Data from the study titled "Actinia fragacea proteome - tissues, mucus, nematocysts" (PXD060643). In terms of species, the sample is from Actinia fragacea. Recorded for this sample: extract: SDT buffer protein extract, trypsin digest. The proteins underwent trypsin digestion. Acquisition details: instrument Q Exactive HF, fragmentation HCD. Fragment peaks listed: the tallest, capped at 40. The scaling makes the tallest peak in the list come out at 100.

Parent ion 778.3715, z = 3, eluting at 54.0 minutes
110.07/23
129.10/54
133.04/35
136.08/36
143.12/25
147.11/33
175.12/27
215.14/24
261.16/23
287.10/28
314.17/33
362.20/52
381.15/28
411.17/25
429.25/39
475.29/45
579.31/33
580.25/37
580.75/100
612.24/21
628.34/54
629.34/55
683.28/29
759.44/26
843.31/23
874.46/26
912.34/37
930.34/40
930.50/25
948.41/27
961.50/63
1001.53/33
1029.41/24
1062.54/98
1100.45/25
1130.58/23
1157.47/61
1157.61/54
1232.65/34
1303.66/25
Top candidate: LHDDMAC(+57.02)SVAGITSDANVLTNK via the M+1 peak, confident
Chemical formula: C95H158N28O36S2; Monoisotopic mass: 2331.0835 Da; Matched intensity: 59%; Cleavages seen: 15 of 21; Precursor neutral mass: 2332.093 Da (M+1 peak); Order not fixed by the main ion series: L1-M5, A16-V18
Interpreted peaks: y1 at 147.11, y2 at 261.16, y3 at 362.20, y4 at 475.29, y7 at 759.44, y8 at 874.46, y9 at 961.50, y10 at 1062.54, y12 at 1232.65, b5 at 612.24, b6 at 683.28, b7 at 843.31, b8 at 930.34, b9 at 1029.41, b10 at 1100.45, b11 at 1157.47, y1-H2O at 129.10, y11-H2O at 1157.61, y11-H2O^2 at 579.31, b8-H2O at 912.34, internal-IT at 215.14, imm H at 110.07, imm C(cam) at 133.04